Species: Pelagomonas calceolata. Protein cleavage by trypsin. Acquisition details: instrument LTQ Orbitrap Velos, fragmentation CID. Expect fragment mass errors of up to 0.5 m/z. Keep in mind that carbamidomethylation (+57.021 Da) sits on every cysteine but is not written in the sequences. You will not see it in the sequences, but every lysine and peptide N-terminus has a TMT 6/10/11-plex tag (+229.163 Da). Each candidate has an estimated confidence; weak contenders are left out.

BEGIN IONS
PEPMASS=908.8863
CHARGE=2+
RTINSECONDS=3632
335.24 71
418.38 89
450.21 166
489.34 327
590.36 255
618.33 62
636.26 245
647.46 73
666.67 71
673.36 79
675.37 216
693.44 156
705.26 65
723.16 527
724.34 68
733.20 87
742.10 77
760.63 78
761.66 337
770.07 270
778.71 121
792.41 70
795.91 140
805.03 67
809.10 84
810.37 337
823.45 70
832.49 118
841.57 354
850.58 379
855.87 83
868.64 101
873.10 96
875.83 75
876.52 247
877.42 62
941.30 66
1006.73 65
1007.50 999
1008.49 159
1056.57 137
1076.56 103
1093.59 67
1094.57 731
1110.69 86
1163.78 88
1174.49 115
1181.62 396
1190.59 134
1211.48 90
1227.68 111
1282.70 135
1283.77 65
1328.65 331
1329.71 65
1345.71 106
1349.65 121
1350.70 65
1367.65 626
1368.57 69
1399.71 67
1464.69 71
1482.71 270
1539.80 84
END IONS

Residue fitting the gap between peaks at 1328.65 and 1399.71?
The spacing comes out at 71.06. That corresponds to alanine (A), residue mass 71.04.

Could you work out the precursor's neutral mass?
It comes to 1815.758 Da, via (m/z − 1.00728) × 2.

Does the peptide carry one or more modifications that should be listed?
No modification to report.

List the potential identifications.
STATGNDMSSWDGCV
Match probability: 99%

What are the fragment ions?
335.24  y3
450.21  y4
636.26  y5
723.16  y6
810.37  y7
941.30  y8
1056.57  y9
1227.68  y11
1328.65  y12
1399.71  y13
418.38  b2
489.34  b3
590.36  b4
647.46  b5
876.52  b7
1007.50  b8
1094.57  b9
1181.62  b10
1367.65  b11
1482.71  b12
1539.80  b13
618.33  y5-H2O
705.26  y6-H2O
792.41  y7-H2O
1076.56  b9-H2O
1349.65  b11-H2O
1464.69  b12-H2O
724.34  y6 isotope
877.42  b7 isotope
1008.49  b8 isotope
1329.71  y12 isotope
1368.57  b11 isotope

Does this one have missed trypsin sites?
Count: 0.

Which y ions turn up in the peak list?
y3, y4, y5, y6, y7, y8, y9, y11, y12 and y13.

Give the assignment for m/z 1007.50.
The annotation at m/z 1007.50 is b8, which stands for the first 8 residues (STATGNDM), charge 1+.

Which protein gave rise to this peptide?
Uncharacterized protein (PECAL_3P04760, A0A8J2SEK0), residues 183 to 197 (not unique: other genes encoding it, 2).